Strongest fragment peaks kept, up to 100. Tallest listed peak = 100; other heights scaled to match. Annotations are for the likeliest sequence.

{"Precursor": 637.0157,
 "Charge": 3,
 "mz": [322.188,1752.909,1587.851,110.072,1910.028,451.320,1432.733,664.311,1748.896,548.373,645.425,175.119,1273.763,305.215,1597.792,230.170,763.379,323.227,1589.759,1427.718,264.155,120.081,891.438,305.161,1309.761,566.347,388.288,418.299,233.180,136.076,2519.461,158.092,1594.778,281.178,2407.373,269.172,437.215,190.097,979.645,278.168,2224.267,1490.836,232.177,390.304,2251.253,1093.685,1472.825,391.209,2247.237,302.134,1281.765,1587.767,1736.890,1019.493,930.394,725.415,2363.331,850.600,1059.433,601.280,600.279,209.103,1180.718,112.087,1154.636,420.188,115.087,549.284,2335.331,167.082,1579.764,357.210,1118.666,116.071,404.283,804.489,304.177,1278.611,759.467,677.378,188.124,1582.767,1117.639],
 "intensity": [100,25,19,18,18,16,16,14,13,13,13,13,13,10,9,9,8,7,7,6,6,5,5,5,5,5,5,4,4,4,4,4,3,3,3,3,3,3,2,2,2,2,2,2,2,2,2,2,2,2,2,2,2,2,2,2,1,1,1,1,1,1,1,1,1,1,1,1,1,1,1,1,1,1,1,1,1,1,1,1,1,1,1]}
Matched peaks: 175.12: y1 +R, 322.19: y2 +F, 437.22: y3 +N[Deamidated], 600.28: y4 +Y, 930.39: y7 +NSE, 1059.43: y8 +E, 418.30: b1 +[TMTpro]-L, 850.60: b2 +K[TMTpro], 979.65: b3 +E, 1093.69: b4 +N, 1180.72: b5 +S, 1309.76: b6 +E, 1472.83: b7 +Y, 1587.85: b8 +N[Deamidated], 158.09: y1-NH3, 304.18: y2-H2O, 305.16: y2-NH3, 420.19: y3-NH3, 390.30: a1, 1281.77: a6, 112.09: imm(R-NH3), 120.08: imm(F), 136.08: imm(Y), 305.22: intact tag
Plausible peptides: {"[TMTpro]-LK[TMTpro]ENSEYN[Deamidated]FR": "99%"}
PTMs: a TMTpro tag on the N-terminus, a TMTpro tag on K2 and deamidation on N8; Precursor error: +0.8 ppm; Share of listed intensity explained: 39%; Protein: Titin (TTN, A0A9F5I8Y1); Protein positions: 24361-24370; Measured neutral mass: 1908.025 Da; Order taken from the database: none

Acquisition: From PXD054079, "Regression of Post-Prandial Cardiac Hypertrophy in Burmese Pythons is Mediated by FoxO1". Species: Python bivittatus. Conditions of this sample: material: heart ventricle tissue; mixed: pooled feeding timepoints (TMT multiplex). The proteins underwent trypsin digestion. Acquired on Q Exactive HF-X. Note that fragments of known charge are reported as if singly charged.